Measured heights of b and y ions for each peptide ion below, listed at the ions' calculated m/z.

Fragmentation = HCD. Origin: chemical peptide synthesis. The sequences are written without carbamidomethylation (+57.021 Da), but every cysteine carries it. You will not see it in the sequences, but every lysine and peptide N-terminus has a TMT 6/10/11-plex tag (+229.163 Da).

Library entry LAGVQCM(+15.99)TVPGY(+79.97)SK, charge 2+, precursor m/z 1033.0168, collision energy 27
343.2543/130 [b1];
376.2757/90 [y1];
414.2914/130 [b2];
463.3078/80 [y2];
471.3128/60 [b3];
570.3813/160 [b4];
698.4398/110 [b5];
706.3374/10 [y3];
763.3589/20 [y4];
858.4705/50 [b6];
860.4117/999 [y5];
861.8933/20 [y13++];
959.4800/90 [y6];
1005.5059/50 [b7];
1060.5277/50 [y7];
1106.5536/70 [b8];
1205.6219/430 [b9];
1207.5631/30 [y8];
1367.5938/30 [y9];
1495.6523/20 [y10];
1602.7258/20 [b12];
1651.7422/30 [y12];
1689.7579/10 [b13];
1722.7794/20 [y13]

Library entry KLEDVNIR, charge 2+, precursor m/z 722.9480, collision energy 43
175.1190/999 [y1];
288.2030/180 [y2];
402.2459/70 [y3];
472.7945/729 [b4++];
501.3144/809 [y4];
579.3502/30 [b6++];
587.4281/230 [b1];
616.3413/100 [y5];
700.5121/50 [b2];
829.5547/60 [b3];
944.5817/240 [b4];
1157.6930/30 [b6]

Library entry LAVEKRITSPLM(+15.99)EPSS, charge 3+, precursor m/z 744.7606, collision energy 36
106.0499/20 [y1];
193.0819/240 [y2];
290.1347/999 [y3];
343.2543/110 [b1];
414.2914/120 [b2];
419.1772/40 [y4];
500.3338/10 [b5++];
513.3598/50 [b3];
578.3843/80 [b6++];
634.9264/30 [b7++];
642.4024/110 [b4];
685.4502/50 [b8++];
728.9662/120 [b9++];
777.4926/50 [b10++];
795.9398/10 [y12++];
834.0346/420 [b11++];
907.5523/170 [b12++];
945.5139/20 [y15++];
972.0736/250 [b13++]

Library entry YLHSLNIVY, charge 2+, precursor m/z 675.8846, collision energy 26
281.1496/30 [y2];
365.7079/30 [b4++];
422.2499/50 [b5++];
479.2714/939 [b6++];
479.7715/260 [y8++];
506.3176/10 [b2];
535.8134/999 [b7++];
585.3477/310 [b8++];
643.3765/40 [b3];
730.4086/30 [b4];
843.4926/50 [b5];
957.5355/60 [b6];
958.5356/10 [y8];
1070.6196/40 [b7]

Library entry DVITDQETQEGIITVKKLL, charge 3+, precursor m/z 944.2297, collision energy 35
345.1971/599 [b1];
444.2656/500 [b2];
480.3545/200 [y4++];
557.3496/799 [b3];
580.4125/400 [y6++];
602.4438/200 [y3];
636.9546/500 [y7++];
658.3973/400 [b4];
693.4966/100 [y8++];
722.0074/500 [y9++];
773.4243/999 [b5];
786.5287/100 [y10++];
901.4828/300 [b6];
959.7018/300 [y4];
965.6031/100 [y13++];
1029.6323/400 [y14++];
1030.5254/599 [b7];
1058.7701/300 [y5];
1087.1459/200 [y15++];
1115.1226/200 [b16++];
1131.5731/300 [b8];
1137.6697/300 [y16++];
1159.8179/599 [y6];
1194.2117/200 [y17++];
1272.9019/400 [y7];
1388.6743/200 [b10];
1443.0074/200 [y9];
1445.6957/100 [b11];
1558.7798/100 [b12];
1572.0500/100 [y10]

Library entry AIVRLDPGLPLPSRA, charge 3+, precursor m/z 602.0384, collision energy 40
246.1561/20 [y2];
301.2073/40 [b1];
335.2341/120 [b4++];
391.7761/30 [b5++];
414.2914/90 [b2];
430.2408/80 [y4];
449.2896/999 [b6++];
513.3598/60 [b3];
526.3267/40 [b8++];
543.3250/10 [y5];
582.8687/80 [b9++];
631.3951/50 [b10++];
640.3777/140 [y6];
687.9371/50 [b11++];
753.4617/20 [y7];
810.4832/20 [y8];
897.5719/20 [b6];
907.5359/450 [y9];
1164.7302/10 [b9]

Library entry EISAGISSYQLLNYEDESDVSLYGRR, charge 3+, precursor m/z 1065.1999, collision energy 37
175.1190/470 [y1];
331.2201/200 [y2];
332.6981/40 [y5++];
359.2128/470 [b1];
376.2141/70 [y6++];
388.2415/60 [y3];
425.7483/999 [y7++];
472.2969/290 [b2];
526.7778/250 [y9++];
551.3049/70 [y4];
559.3289/240 [b3];
591.2991/529 [y10++];
630.3660/170 [b4];
648.8126/90 [y11++];
687.3875/559 [b5];
751.4210/80 [y6];
800.4716/450 [b6];
850.4894/130 [y7];
851.8870/70 [y14++];
887.5035/210 [b7];
974.5356/210 [b8];
1052.5483/60 [y9];
1137.5989/140 [b9];
1181.5909/110 [y10];
1197.5641/60 [y20++];
1265.6575/180 [b10];
1296.6179/50 [y11];
1361.6514/60 [y24++]

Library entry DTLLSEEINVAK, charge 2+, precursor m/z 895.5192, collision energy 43
345.1971/799 [b1];
376.2757/599 [y1];
446.2448/999 [b2];
447.3128/579 [y2];
516.3004/30 [y7++];
546.3813/210 [y3];
559.3289/919 [b3];
660.4242/240 [y4];
672.4130/519 [b4];
759.4450/250 [b5];
773.5082/100 [y5];
888.4876/310 [b6];
902.5508/50 [y6];
1017.5302/430 [b7];
1031.5934/30 [y7];
1118.6255/80 [y8];
1130.6143/110 [b8];
1231.7096/20 [y9];
1244.6571/120 [b9];
1343.7256/30 [b10];
1414.7627/10 [b11]

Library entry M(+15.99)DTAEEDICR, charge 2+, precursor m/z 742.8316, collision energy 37
175.1190/440 [y1];
335.1496/90 [y2];
377.2056/30 [b1];
448.2337/999 [y3];
492.2325/60 [b2];
563.2606/170 [y4];
593.2802/30 [b3];
664.3173/50 [b4];
692.3032/150 [y5];
793.3599/60 [b5];
821.3458/70 [y6];
892.3829/290 [y7];
922.4025/20 [b6];
993.4306/450 [y8];
1037.4294/170 [b7];
1108.4575/240 [y9];
1150.5135/30 [b8]

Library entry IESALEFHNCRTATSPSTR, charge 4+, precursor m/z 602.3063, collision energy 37
175.1190/190 [y1];
230.6293/70 [y4++];
276.1666/20 [y2];
343.2543/100 [b1];
363.1987/30 [y3];
460.2514/230 [y4];
463.2213/410 [y12+++];
472.2969/190 [b2];
488.7621/40 [y9++];
512.2441/180 [y13+++];
529.6031/30 [b11+++];
547.2834/120 [y5];
555.2584/20 [y14+++];
559.3289/420 [b3];
563.2856/30 [b12+++];
568.7775/180 [y10++];
578.8137/40 [b8++];
586.9647/30 [b13+++];
592.9531/40 [y15+++];
620.6472/20 [b14+++];
625.7990/829 [y11++];
630.3660/999 [b4];
635.8351/30 [b9++];
648.3311/110 [y6];
649.6579/20 [b15+++];
694.3284/749 [y12++];
719.3682/60 [y7];
743.4501/430 [b5];
767.8626/619 [y13++];
820.4159/80 [y8];
832.3839/400 [y14++];
872.4927/430 [b6];
888.9260/100 [y15++];
967.9605/20 [y17++];
1019.5611/80 [b7];
1032.4818/30 [y18++]

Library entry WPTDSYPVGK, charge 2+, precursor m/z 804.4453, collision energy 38
376.2757/170 [y1];
416.2495/909 [b1];
433.2972/490 [y2];
513.3023/10 [b2];
532.3656/60 [y3];
614.3500/30 [b3];
629.4184/999 [y4];
729.3769/270 [b4];
792.4817/100 [y5];
816.4089/110 [b5];
879.5137/210 [y6];
979.4723/70 [b6];
994.5406/50 [y7];
1076.5250/10 [b7];
1095.5884/30 [y8];
1175.5934/20 [b8];
1192.6411/270 [y9]